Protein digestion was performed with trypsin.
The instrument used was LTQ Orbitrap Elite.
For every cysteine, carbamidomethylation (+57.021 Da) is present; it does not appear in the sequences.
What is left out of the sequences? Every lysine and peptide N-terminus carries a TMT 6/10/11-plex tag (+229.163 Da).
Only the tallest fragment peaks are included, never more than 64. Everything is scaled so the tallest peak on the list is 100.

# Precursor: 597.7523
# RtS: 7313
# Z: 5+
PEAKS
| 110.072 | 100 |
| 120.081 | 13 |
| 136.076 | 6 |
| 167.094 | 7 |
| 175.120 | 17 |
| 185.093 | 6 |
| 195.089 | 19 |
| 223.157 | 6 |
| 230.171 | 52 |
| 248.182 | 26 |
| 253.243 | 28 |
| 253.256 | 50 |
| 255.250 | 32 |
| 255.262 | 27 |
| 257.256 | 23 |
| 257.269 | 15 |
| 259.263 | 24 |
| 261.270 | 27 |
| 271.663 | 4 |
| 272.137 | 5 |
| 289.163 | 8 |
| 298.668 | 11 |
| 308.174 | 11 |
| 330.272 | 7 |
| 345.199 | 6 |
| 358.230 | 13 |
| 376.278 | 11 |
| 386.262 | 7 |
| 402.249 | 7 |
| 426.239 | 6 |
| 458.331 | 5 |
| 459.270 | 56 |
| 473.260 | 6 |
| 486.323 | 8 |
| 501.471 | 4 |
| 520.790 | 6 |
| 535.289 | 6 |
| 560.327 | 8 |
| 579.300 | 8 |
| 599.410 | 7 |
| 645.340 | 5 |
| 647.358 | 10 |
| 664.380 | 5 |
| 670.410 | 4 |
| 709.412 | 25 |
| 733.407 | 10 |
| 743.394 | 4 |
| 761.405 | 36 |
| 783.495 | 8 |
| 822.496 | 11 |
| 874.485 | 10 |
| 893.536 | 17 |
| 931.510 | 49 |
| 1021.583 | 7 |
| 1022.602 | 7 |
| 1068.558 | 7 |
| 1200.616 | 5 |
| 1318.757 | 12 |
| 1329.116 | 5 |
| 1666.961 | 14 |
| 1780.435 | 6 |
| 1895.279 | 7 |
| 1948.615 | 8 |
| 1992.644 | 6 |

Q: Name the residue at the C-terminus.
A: Arginine, symbol R.

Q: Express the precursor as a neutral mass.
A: Neutral mass: 2983.725 Da; formula: (m/z − 1.00728) × 5.

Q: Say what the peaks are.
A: 175.120 = y1; 289.163 = y2; 402.249 = y3; 298.668 = y5 2+; 709.412 = y6; 822.496 = y7; 893.536 = y8; 1021.583 = y9; 1318.757 = y12; 358.230 = b1; 560.327 = b3; 647.358 = b4; 761.405 = b5; 874.485 = b6; 931.510 = b7; 1068.558 = b8; 1666.961 = b11; 272.137 = y2-NH3; 579.300 = y5-NH3; 743.394 = b5-H2O; 733.407 = a5; 167.094 = internal GH-CO; 185.093 = internal PS; 195.089 = internal GH; 308.174 = internal LGH; 426.239 = internal PSIQ; 458.331 = internal QK-CO; 486.323 = internal QK; 599.410 = internal LQK; 670.410 = internal QKPS; 110.072 = immonium H; 230.171 = cleaved tag

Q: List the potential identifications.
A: QTTSNLGHLQKPSIQALIHGLNR
How sure: very high
Other contenders: none in contention